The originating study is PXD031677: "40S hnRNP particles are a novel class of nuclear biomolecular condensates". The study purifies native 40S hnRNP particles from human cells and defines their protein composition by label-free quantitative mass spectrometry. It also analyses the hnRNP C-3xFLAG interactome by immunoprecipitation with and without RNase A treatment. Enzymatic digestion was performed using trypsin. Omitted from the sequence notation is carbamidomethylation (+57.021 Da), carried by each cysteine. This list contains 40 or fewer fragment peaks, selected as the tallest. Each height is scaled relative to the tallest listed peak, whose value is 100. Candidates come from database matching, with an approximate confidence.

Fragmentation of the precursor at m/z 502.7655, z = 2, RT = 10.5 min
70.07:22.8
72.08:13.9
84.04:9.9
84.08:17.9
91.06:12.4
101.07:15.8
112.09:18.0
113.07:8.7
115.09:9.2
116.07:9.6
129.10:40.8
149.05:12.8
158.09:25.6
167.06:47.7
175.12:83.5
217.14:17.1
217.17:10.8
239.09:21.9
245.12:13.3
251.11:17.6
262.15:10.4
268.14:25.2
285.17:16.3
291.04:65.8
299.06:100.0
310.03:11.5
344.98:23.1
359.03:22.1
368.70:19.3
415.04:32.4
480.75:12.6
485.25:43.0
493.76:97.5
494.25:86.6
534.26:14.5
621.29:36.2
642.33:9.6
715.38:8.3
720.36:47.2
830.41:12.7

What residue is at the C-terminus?
Arginine, written R.

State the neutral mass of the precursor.
It comes to 1003.516 Da, via (m/z − 1.00728) × 2.

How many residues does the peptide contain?
It has 9 residues.

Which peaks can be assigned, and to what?
Imm-V at 72.08 | Imm-Q-17 at 84.04 | a1 at 101.07 | Imm-R-17 at 112.09 | y1-17 at 158.09 | y1 at 175.12 | y2-17 at 245.12 | y2 at 262.15 | b2-17 at 268.14 | b2 at 285.17 | precursor-18^2+ at 493.76 | precursor-17^2+ at 494.25 | y5 at 534.26 | y6 at 621.29 | b6 at 642.33 | y7 at 720.36 | b8 at 830.41

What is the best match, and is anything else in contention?
QRVSGNTSR, 99%

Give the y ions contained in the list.
y1, y2, y5, y6 and y7.

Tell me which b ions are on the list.
b2, b6 and b8.

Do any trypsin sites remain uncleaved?
1 left uncut: after R2.

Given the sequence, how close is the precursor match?
m/z calculated: 502.7652. Resulting error: +0.5 ppm.